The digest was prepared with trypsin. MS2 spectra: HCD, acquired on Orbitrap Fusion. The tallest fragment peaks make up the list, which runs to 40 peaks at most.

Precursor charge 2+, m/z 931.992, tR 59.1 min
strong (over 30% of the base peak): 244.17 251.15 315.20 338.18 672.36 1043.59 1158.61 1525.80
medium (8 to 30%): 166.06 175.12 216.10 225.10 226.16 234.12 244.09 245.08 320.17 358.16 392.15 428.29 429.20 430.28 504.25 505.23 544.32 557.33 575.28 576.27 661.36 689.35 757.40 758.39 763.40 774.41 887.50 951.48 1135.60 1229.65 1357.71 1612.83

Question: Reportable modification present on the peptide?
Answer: Yes, as follows: deamidation on N9.

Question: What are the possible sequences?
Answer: IHSPAGAAN(deam)GVITENGVVR
Posterior probability: 99%

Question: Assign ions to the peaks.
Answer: [(175.12, "y1"), (216.10, "int. EN-CO"), (225.10, "int. HS"), (244.09, "int. EN"), (251.15, "b2"), (320.17, "b3-H2O"), (338.18, "b3"), (430.28, "y4"), (544.32, "y5"), (763.40, "y16²⁺"), (774.41, "y7"), (887.50, "y8"), (1043.59, "y10"), (1158.61, "y11"), (1229.65, "y12"), (1357.71, "y14"), (1525.80, "y16"), (1612.83, "y17")]

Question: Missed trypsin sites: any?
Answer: Zero missed sites.

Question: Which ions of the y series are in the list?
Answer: y1, y4, y5, y7, y8, y10, y11, y12, y14, y16 and y17.

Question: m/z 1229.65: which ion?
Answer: The m/z 1229.65 peak is y12, meaning the last 12 residues (ANGVITENGVVR), charge 1+.

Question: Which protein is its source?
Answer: Autotransporter domain-containing protein (HMPREF0397_1624, D5REI9), residues 1786 to 1804.